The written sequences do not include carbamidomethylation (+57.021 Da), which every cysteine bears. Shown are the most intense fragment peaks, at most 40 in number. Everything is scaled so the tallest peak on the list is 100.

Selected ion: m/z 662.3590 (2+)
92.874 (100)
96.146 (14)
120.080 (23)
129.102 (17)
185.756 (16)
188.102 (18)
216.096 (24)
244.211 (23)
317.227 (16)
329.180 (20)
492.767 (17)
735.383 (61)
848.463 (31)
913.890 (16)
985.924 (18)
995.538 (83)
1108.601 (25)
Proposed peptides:
1. NTLFLQMTSLR (90%)
Mods: none
Chemical formula: C58H98N16O17S
Monoisotopic mass: 1322.7017 Da
Precursor mass error: +1.4 ppm
Share of listed intensity explained: 55%
Bond coverage: 4 of 10
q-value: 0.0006
Precursor neutral mass: 1322.703 Da
Residues whose order the peaks leave open: N1-T2, Q6-R11
Annotation:
995.54: y8
735.38: y6
848.46: y7
1108.60: y9
216.10: b2
120.08: imm. F
329.18: b3
188.10: a2

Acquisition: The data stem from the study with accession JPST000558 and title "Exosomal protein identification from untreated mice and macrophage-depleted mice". The sample comes from Mus musculus. Recorded for this sample: material: plasma-derived exosomes; treatment: untreated. Digested with trypsin. Measurements were performed with Q Exactive as the instrument.